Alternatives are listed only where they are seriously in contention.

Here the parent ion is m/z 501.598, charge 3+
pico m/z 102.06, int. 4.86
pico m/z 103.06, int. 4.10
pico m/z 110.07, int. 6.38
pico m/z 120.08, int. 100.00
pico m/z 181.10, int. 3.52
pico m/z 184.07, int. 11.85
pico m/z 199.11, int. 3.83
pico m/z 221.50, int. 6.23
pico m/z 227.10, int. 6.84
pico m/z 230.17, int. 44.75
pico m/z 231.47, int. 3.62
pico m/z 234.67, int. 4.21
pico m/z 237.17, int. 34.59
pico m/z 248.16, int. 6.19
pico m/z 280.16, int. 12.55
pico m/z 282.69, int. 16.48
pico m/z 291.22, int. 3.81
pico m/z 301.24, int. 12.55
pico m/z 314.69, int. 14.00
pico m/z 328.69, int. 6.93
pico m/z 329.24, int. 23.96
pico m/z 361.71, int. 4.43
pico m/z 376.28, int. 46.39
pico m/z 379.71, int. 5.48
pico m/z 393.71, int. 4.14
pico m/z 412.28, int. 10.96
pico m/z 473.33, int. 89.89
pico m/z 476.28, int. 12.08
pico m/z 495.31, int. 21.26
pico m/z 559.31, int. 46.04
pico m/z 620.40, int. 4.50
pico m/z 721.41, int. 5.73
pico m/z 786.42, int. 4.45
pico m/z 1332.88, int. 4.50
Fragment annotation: {"376.28": "y1 +K[+229.1629]", "473.33": "y2 +P", "237.17": "y2++", "620.40": "y3 +F", "329.24": "b1 +[+229.1629]-V", "476.28": "b2 +M[+15.9949]", "412.28": "b2-CH4SO", "559.31": "b3-H3PO4", "301.24": "a1", "199.11": "int(PE-CO)", "227.10": "int(PE)", "102.06": "imm(E)", "120.08": "imm(F)", "230.17": "cleaved tag"}
Proposed sequence: [+229.1629]-VM[+15.9949]T[+79.9663]PEFPK[+229.1629]
Confidence: confident, 99%
Also possible: none
PTMs: a TMT 6/10/11-plex tag on the N-terminus, oxidation on M2, phosphorylation on T3 and a TMT 6/10/11-plex tag on K8 | Chemical formula: C60[13C]8H110N11[15N]2O20PS | Calculated monoisotopic mass: 1501.7657 Da | Explained intensity: 75% | Cleavages seen: 5 of 7 | From protein: Isoform 3 of Glutamate receptor 2 (Gria2, P23819-3) | Taxon: Mus musculus | Measured neutral mass: 1501.772 Da | Residues the ladder does not order: T3-E5

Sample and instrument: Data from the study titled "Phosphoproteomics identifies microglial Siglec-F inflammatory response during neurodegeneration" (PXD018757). The sample was sourced from Mus musculus. Recorded for this sample: method: TMT labelled, phosphopeptide enrichment, LC-MS/MS. Digestion enzyme: trypsin. Fragment ions were generated by HCD.